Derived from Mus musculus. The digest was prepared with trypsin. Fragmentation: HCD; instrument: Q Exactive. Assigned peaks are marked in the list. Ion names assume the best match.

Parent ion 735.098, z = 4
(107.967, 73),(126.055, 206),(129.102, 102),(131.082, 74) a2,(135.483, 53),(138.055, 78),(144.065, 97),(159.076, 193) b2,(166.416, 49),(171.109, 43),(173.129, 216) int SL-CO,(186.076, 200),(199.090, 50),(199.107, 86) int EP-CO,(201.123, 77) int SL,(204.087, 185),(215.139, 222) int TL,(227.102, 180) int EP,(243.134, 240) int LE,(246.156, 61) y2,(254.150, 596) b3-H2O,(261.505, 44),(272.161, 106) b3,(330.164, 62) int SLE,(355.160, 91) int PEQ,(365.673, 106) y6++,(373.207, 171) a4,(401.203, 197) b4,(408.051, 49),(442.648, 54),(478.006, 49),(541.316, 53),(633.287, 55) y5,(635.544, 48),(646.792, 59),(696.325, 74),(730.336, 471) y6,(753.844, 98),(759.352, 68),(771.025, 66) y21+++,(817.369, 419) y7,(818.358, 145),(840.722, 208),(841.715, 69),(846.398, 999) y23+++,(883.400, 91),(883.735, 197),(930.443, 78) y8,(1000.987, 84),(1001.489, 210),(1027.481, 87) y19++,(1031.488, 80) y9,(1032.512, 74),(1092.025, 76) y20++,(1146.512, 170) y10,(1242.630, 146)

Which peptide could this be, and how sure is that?
1. ASLEPEQEAGHQTEGKVDTLSPEEEAR (prob. 99%)

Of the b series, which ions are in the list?
b2, b3 and b4.